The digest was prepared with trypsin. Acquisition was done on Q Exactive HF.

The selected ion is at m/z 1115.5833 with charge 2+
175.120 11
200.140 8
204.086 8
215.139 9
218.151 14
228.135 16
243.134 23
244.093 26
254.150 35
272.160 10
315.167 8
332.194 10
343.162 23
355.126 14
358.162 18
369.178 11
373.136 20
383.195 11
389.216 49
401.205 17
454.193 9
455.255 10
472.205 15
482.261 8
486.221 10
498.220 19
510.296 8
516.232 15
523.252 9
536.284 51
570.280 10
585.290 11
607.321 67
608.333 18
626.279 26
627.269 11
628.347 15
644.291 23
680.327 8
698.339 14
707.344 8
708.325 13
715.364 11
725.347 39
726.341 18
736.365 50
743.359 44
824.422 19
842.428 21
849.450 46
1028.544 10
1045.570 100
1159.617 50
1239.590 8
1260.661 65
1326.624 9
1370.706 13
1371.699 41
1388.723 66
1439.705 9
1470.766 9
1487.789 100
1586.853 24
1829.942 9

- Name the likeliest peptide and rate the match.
  GTLEDQVVQTNPVLEAFGNAK (high)

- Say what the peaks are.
  218.151 (y2) | 332.194 (y3) | 389.216 (y4) | 536.284 (y5) | 607.321 (y6) | 736.365 (y7) | 849.450 (y8) | 1045.570 (y10) | 1159.617 (y11) | 1260.661 (y12) | 1388.723 (y13) | 1487.789 (y14) | 1586.853 (y15) | 1829.942 (y17) | 272.160 (b3) | 401.205 (b4) | 516.232 (b5) | 644.291 (b6) | 743.359 (b7) | 842.428 (b8) | 200.140 (y2-H2O) | 315.167 (y3-NH3) | 1028.544 (y10-NH3) | 1370.706 (y13-H2O) | 1371.699 (y13-NH3) | 1470.766 (y14-NH3) | 254.150 (b3-H2O) | 383.195 (b4-H2O) | 498.220 (b5-H2O) | 626.279 (b6-H2O) | 627.269 (b6-NH3) | 725.347 (b7-H2O) | 824.422 (b8-H2O) | 715.364 (a7) | 215.139 (int. TL) | 228.135 (int. QV) | 243.134 (int. LE) | 244.093 (int. DQ) | 343.162 (int. DQV) | 355.126 (int. EDQ-H2O) | 358.162 (int. LED) | 373.136 (int. EDQ) | 472.205 (int. EDQV) | 486.221 (int. LEDQ) | 510.296 (int. PVLEA)

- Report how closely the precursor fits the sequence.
  The error is +10.9 ppm relative to the theoretical m/z of 1115.5711.